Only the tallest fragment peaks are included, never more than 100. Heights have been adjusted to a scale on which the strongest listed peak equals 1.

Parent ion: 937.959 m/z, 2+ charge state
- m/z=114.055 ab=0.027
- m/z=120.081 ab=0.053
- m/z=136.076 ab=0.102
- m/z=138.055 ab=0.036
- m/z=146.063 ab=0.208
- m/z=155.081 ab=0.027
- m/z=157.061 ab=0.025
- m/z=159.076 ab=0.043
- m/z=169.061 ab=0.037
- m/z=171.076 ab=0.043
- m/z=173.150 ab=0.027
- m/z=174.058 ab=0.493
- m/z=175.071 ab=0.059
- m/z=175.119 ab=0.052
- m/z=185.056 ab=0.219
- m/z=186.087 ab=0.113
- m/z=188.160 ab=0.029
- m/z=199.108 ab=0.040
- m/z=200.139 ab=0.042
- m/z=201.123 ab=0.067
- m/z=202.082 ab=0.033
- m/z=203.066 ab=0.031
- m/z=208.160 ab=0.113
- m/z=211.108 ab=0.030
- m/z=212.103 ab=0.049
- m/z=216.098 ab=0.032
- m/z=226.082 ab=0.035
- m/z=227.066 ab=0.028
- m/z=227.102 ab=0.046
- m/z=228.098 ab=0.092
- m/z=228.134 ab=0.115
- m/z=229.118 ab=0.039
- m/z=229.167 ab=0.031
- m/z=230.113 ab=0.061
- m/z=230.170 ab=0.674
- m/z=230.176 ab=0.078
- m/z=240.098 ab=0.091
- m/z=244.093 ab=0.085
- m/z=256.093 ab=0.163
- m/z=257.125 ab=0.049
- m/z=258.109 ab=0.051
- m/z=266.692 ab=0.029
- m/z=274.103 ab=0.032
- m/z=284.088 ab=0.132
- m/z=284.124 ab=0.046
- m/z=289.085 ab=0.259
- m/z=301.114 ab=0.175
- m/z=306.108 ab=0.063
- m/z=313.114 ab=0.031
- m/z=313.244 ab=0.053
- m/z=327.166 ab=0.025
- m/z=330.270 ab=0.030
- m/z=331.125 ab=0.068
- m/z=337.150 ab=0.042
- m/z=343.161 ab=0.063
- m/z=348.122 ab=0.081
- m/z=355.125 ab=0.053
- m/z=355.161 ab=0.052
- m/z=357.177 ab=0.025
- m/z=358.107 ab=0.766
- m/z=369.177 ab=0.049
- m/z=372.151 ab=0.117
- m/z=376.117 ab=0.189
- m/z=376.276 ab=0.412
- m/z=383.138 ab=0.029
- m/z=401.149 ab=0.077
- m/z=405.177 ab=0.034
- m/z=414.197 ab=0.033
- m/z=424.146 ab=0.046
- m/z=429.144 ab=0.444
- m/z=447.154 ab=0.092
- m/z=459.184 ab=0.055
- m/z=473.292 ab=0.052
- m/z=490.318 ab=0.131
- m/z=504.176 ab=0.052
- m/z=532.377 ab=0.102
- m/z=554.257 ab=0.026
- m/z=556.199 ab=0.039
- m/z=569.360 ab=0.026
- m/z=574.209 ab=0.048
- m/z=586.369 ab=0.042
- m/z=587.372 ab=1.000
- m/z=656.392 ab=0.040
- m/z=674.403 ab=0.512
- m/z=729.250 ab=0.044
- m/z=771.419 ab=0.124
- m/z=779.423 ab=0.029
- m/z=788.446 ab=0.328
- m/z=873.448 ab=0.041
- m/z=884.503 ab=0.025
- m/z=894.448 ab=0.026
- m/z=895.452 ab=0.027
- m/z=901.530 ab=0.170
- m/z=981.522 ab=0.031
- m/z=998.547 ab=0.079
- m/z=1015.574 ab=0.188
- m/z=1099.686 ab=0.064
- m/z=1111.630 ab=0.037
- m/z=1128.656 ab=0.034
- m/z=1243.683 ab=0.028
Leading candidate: [Acetyl]-MDSAGQDINLNSPNK[TMT6plex] [confident, 99%]
Mods: acetylation on the N-terminus and a TMT 6/10/11-plex tag on K15
Calculated mass: 1873.9043 Da
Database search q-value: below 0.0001
Protein match: Tumor protein D54 (TPD52L2, O43399)
Precursor neutral mass: 1873.903 Da
Order not shown by the fragments: none
Interpreted peaks:
a(1)	146.063
internal SA	159.076
b(1)	174.058
internal DS-CO	175.071
internal DS-H2O	185.056
internal GQ	186.087
internal IN-CO	200.139
internal DI-CO	201.123
internal NS	202.082
internal DS	203.066
internal PN	212.103
internal SAG	216.098
internal IN	228.134
internal DI	229.118
cleaved tag	230.170
internal QD	244.093
internal DSA-H2O	256.093
internal AGQ	257.125
internal DSA	274.103
b(2)	289.085
internal GQD	301.114
internal DSAG	331.125
internal DIN	343.161
a(3)	348.122
internal QDI	357.177
b(3)-H2O	358.107
internal AGQD	372.151
b(3)	376.117
y(1)	376.276
internal GQDI	414.197
b(4)-H2O	429.144
b(4)	447.154
y(2)-NH3	473.292
y(2)	490.318
b(5)	504.176
y(3)-H2O	569.360
y(3)	587.372
y(4)-H2O	656.392
y(4)	674.403
b(7)-H2O	729.250
y(5)-NH3	771.419
y(5)	788.446
y(6)-NH3	884.503
y(6)	901.530
y(7)-NH3	998.547
y(7)	1015.574
y(8)-NH3	1111.630
y(8)	1128.656
y(9)	1243.683

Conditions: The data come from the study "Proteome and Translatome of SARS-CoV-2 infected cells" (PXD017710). Species: Homo sapiens. Experimental condition: run type: fraction series; material: cells; fraction: 2. Protein cleavage by trypsin. For these measurements the instrument was Q Exactive HF and fragmentation was done by HCD.